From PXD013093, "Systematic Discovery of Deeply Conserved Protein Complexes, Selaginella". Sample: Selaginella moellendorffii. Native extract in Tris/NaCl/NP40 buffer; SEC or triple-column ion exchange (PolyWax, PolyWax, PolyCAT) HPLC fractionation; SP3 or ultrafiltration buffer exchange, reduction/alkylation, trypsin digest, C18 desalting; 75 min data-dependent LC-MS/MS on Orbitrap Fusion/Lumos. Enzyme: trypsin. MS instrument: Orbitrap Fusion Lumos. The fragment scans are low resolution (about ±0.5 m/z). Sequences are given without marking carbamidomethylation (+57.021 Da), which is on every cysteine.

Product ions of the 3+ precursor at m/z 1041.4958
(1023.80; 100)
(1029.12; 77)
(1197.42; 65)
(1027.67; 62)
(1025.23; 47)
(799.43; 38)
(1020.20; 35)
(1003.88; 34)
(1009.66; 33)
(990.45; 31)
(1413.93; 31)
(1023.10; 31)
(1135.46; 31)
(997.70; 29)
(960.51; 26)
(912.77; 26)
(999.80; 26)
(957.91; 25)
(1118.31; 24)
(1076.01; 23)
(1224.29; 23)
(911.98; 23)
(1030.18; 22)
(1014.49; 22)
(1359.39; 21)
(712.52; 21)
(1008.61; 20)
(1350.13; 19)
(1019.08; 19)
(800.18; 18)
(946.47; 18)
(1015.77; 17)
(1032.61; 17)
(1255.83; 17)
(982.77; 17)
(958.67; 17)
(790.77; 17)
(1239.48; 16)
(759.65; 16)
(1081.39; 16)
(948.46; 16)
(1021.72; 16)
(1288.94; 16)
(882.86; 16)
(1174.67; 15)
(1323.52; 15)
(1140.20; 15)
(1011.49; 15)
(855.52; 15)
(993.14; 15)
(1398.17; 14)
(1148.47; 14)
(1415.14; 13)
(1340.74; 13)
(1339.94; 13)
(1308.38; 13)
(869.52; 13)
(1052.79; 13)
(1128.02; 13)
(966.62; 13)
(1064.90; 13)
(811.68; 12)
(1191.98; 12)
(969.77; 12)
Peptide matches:
1. QTVVSDGQYNYNNLLDATVDTVYAAMEK, 90%
Mods: none
Molecular formula: C135H208N34O49S
Monoisotopic mass: 3121.4550 Da
Precursor error: +3.4 ppm
Intensity explained: 20%
Backbone bonds with an ion: 7 of 27
Precursor neutral mass: 3121.466 Da
Annotated peaks:
1197.42  b22-18(2+)
1027.67  y9
990.45  b18-18(2+)
1413.93  y13
912.77  y8
712.52  y6
1255.83  b11
1323.52  b24(2+)
855.52  b15(2+)
811.68  y7